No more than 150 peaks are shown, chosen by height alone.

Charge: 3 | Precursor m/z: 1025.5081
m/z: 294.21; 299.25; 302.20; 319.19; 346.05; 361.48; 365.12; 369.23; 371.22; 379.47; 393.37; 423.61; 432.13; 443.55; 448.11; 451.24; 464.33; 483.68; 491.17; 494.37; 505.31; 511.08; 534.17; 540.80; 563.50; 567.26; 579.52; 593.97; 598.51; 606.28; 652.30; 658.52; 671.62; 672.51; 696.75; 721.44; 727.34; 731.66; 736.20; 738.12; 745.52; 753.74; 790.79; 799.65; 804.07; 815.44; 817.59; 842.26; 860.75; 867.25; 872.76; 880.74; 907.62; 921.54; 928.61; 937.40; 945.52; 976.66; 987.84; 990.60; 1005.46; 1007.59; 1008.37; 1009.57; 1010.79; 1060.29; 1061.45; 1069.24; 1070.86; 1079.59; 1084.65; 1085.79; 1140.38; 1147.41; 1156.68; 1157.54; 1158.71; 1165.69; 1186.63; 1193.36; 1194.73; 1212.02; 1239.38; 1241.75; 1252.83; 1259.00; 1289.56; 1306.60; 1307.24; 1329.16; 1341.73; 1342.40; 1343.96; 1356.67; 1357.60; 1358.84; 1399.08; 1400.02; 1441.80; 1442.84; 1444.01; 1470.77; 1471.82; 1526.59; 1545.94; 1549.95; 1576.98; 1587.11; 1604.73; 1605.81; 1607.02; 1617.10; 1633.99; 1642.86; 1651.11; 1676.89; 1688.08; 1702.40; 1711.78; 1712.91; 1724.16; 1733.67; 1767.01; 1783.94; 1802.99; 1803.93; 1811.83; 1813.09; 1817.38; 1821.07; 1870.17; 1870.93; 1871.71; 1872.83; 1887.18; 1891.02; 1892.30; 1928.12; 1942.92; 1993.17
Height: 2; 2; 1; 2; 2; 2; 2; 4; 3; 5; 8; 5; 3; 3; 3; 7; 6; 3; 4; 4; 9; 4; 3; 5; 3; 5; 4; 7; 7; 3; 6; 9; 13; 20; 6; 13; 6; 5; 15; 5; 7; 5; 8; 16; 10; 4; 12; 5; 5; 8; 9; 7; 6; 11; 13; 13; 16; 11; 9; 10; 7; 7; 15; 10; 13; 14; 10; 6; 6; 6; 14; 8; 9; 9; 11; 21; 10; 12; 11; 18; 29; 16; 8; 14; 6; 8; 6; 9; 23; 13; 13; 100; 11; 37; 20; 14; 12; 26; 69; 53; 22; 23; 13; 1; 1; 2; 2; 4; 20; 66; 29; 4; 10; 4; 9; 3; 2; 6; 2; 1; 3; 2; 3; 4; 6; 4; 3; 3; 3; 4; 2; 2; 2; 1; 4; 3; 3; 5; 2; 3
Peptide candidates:
* IPIIVGDYGPMWVYPTSTFDC[+57.0215]VVADPR[+6.0201], probability 90%
Matched intensity: 32%
Backbone bonds with an ion: 14 of 26
Fragment matches: 393.37 = y_3 | 464.33 = y_4 | 563.50 = y_5 | 721.44 = b_13²⁺ | 736.20 = y_13²⁺ | 817.59 = y_14²⁺ | 867.25 = y_15²⁺ | 928.61 = b_9 | 937.40 = y_8 | 945.52 = b_17²⁺ | 1007.59 = b_10-H2O | 1084.65 = y_9 | 1085.79 = y_9 iso1 | 1156.68 = b_11 | 1241.75 = y_21²⁺ | 1306.60 = b_23²⁺ | 1341.73 = b_24²⁺ | 1356.67 = y_12-NH3 | 1357.60 = y_12-NH3 iso1 | 1399.08 = b_25²⁺ | 1441.80 = b_13 | 1442.84 = b_13 iso1 | 1470.77 = y_13 | 1471.82 = y_13 iso1 | 1604.73 = b_14 | 1633.99 = y_14 | 1802.99 = b_16 | 1803.93 = b_16 iso1

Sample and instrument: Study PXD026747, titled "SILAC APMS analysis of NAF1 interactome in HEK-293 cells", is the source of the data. This sample is of Homo sapiens origin. Conditions of this sample: strain: Flp-In T-REx 293; material: cells; time: 3 h induction. Proteolytic enzyme: trypsin. The instrument used was LTQ Orbitrap Elite. Fragment masses are of low resolution, good to about 0.5 m/z.